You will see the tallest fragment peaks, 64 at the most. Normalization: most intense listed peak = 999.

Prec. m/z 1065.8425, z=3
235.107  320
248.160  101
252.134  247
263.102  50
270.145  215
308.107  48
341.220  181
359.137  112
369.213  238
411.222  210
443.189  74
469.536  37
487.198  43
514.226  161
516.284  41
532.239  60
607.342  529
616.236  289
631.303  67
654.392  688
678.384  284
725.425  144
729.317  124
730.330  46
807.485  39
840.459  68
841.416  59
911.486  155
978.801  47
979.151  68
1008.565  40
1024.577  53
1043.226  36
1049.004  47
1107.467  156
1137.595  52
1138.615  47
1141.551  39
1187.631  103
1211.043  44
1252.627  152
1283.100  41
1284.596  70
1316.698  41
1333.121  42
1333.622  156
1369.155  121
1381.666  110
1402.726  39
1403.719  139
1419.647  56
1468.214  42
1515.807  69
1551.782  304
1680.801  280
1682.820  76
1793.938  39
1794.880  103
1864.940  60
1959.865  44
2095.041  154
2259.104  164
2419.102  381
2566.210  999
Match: DFPTAVFC[+57.0215]YTEALEGLEDETTKAPVYTK, probability 99%
Modifications: carbamidomethylation on C8 | Molecular formula: C144H215N31O49S | Calculated monoisotopic mass: 3194.5006 Da | Intensity explained: 42% | Bond coverage: 16 of 27 | Source protein: SET domain-containing protein (SMACR_01560, A0A8S8ZWZ7) | Position in protein: 206-233 | Measured neutral mass: 3194.506 Da
Fragment ions: y5 607.34 | a2 235.11 | y14 1551.78 | y6 678.38 | y15 1680.80 | int PTA-H2O 252.13 | int PTAV 369.21 | int PTA 270.15 | y3 411.22 | b5-H2O 514.23 | y19 2095.04 | y11 1252.63 | y12 1381.67 | y2 248.16 | b4-H2O 443.19 | b6 631.30 | b5 532.24 | y17 1864.94 | y10 1137.60 | b2 263.10 | int LEDE 487.20 | y22(2+) 1283.10 | y9 1008.57 | y16 1793.94

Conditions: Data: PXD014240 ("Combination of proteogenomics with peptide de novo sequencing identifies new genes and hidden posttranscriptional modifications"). Sampled organism(s): Sordaria macrospora. Conditions of this sample: strain: R19027 (wild type); genotype: wild type; genome: PRJNA391581; material: mycelium; time: 7 days; medium: BMM liquid medium; method: trypsin digestion, pH 8. Digestion protease: trypsin.